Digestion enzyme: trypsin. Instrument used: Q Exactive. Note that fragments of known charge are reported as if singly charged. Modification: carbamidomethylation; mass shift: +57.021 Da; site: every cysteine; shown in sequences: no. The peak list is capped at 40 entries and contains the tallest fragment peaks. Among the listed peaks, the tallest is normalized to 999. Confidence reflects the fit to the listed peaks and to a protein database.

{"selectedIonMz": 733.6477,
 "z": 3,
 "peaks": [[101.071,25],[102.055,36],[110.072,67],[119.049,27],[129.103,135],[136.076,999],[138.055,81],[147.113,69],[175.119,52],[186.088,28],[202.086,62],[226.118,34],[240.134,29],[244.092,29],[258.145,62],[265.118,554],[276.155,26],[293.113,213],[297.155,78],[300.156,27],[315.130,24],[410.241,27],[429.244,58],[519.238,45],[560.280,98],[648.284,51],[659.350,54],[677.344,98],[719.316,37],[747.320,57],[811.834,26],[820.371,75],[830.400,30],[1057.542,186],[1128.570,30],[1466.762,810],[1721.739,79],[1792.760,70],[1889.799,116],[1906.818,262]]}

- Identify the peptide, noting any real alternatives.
  YENAVEHFM(+15.99)QNTAENEEK (99%)

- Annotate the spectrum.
  - 101.071: immonium Q
- 102.055: immonium E
- 110.072: immonium H
- 129.103: y1-H2O
- 136.076: immonium Y
- 147.113: y1
- 186.088: internal-NA
- 244.092: internal-EN
- 258.145: y2-H2O
- 265.118: a2
- 276.155: y2
- 293.113: b2
- 300.156: internal-AVE
- 315.130: internal-ENA
- 519.238: y4
- 648.284: y5
- 719.316: y6
- 747.320: y12++
- 811.834: y13++
- 820.371: y7
- 1721.739: y14
- 1792.760: y15
- 1889.799: y16-NH3
- 1906.818: y16